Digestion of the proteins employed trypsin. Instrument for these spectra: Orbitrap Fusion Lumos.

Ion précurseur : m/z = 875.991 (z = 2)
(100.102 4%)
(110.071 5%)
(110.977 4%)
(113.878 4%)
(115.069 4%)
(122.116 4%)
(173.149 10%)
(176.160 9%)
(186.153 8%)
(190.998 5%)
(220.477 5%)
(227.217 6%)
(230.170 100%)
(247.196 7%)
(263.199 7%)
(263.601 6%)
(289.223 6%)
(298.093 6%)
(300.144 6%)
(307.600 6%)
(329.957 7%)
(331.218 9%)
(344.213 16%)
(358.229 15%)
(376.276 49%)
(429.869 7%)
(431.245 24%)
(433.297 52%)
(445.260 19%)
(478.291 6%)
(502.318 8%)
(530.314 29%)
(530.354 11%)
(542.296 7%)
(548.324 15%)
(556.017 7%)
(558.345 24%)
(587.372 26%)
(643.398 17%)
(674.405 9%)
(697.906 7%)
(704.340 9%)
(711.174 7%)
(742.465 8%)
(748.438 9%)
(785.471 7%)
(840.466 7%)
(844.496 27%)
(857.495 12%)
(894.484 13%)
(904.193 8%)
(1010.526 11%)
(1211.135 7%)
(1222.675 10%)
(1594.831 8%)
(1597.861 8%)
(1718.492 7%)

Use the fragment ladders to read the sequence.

Precursor m/z 875.991 at 2+ works out to 1749.967 Da neutral mass.

y ions: C-terminus first, starting mass water plus a proton (19.018):
y1 376.276: +357.258 = K(+229.16)
y3 587.372: +211.096 = possibly N + P
y4 674.405: +87.033 = S
y6 894.484: +220.079 = possibly G + Y
What remains between the final y ion and the whole peptide (MH+)? 856.49 = a gap that this step does not resolve

The b ladder begins at 1.007 (a proton) and is read from the N-terminus:
b1 344.213: +343.206 = N with the terminal +229.16
b2 431.245: +87.032 = S
b3 530.314: +99.069 = V
b4 643.398: +113.084 = L/I
b5 742.465: +99.067 = V
b6 857.495: +115.030 = D

The steps fix (tmt)-NSVLVD{220.079}S{211.096}K(tmt), where a mass stands for residues that they leave open. L is written for L/I.

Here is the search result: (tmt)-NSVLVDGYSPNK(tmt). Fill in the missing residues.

- GY: calculated 220.085, observed 220.079
- PN: calculated 211.096, observed 211.096
Total: 1749.967 Da calculated, 1749.967 Da from the precursor.

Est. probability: 0.99
Identified fragments: 376.276 y1, 587.372 y3, 674.405 y4, 894.484 y6, 344.213 b1, 431.245 b2, 530.314 b3, 643.398 b4, 742.465 b5, 857.495 b6, 840.466 b6-NH3, 502.318 a3, 230.170 cleaved tag